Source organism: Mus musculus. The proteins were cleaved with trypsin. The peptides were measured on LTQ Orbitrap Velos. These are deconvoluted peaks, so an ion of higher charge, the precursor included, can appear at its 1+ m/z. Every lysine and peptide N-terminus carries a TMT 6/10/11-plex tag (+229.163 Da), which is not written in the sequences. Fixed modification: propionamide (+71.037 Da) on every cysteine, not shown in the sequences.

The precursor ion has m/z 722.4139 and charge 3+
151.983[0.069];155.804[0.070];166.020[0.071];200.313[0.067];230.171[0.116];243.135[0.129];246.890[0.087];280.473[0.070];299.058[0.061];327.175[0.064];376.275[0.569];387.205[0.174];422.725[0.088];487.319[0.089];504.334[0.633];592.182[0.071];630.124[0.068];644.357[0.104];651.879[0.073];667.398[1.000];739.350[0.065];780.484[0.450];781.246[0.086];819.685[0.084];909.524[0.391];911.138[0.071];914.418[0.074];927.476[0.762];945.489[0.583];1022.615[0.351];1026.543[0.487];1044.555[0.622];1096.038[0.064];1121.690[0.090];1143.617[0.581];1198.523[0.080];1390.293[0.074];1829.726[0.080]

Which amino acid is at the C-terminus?
That is lysine (K).

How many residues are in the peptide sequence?
15 residues.

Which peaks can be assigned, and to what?
y1 = 376.28, y2 = 504.33, y3 = 667.40, y4 = 780.48, y5 = 909.52, y6 = 1022.62, y7 = 1121.69, b4 = 644.36, b7 = 945.49, b8 = 1044.56, b9 = 1143.62, b7-18 = 927.48, b8-18 = 1026.54, internal LE = 243.14, intact tag = 230.17

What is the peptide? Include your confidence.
{"GQTQEATVVLEIYQK": "99%"}